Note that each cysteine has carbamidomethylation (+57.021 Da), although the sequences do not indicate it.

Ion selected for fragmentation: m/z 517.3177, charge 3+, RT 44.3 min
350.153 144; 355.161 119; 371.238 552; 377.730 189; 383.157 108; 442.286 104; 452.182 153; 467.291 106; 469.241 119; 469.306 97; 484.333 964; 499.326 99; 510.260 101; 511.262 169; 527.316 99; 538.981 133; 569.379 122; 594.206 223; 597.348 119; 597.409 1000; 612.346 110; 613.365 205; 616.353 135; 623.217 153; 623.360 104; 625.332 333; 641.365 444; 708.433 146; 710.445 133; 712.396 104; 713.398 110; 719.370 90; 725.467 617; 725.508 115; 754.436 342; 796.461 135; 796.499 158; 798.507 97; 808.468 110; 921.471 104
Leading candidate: KLDGNLLAQILPVR - 90%
Elemental formula: C70H124N20O19 | Calculated monoisotopic mass: 1548.9352 Da | Precursor error: -2.5 ppm | Bonds covered: 6 of 13 | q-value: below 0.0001 | Taxon: Caulobacter vibrioides | Measured neutral mass: 1548.931 Da | Order not fixed by the main ion series: K1-L6, P12-R14
Interpreted peaks:
597.409  y5
484.333  y4
725.467  y6
371.238  y3
641.365  b6
754.436  b7
613.365  a6
377.730  b7²⁺
796.499  y7
708.433  y6-NH3
808.468  b8-NH3
467.291  y4-NH3
623.360  b6-H2O
510.260  b5-H2O

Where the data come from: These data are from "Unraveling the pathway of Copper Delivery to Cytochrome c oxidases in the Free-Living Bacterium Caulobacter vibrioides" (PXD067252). Sample origin: Caulobacter vibrioides NA1000. Sample conditions: strain: NA1000; material: whole cells. The proteins underwent trypsin digestion. The experiment used timsTOF Pro as its mass spectrometer.